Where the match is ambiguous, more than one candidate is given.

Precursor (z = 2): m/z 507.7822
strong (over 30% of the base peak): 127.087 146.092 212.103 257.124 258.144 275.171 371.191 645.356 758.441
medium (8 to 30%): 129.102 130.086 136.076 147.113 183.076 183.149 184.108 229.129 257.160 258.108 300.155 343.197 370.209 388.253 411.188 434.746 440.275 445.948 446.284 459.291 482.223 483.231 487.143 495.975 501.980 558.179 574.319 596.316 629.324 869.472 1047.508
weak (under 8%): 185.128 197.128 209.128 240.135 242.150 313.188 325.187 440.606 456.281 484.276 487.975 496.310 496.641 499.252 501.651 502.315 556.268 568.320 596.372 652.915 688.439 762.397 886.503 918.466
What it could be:
* (+57.02)-AQLADAIQK, probability 0.90
Formula: C43H75N13O15; Share of listed intensity explained: 53%; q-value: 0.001; Protein match: Histone deacetylase complex subunit SAP30 homolog (LOC113508515, A0A7E5X2H6); Position in protein: 134-142; Taxon: Trichoplusia ni; Neutral mass: 1013.550 Da; Residues the ladder does not order: none
Matched peaks: y1-H2O (129.102), y1-NH3 (130.086), y1 (147.113), int. LA (185.128), a2 (229.129), int. QL (242.150), b2 (257.124), y2-H2O (257.160), int. ADA (258.108), y2-NH3 (258.144), y2 (275.171), int. LAD (300.155), int. QLA (313.188), b3 (370.209), int. LADA (371.191), y3 (388.253), y8-H2O++ (434.746), y4 (459.291), b5 (556.268), y5 (574.319), y6 (645.356), y7 (758.441), y8-NH3 (869.472), y8 (886.503)

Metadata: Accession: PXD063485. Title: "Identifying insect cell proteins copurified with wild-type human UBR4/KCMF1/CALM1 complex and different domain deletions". Sample species: Trichoplusia ni. Digestion enzyme: trypsin. The peptide ions were fragmented by HCD; the mass spectrometer was Orbitrap Exploris 480.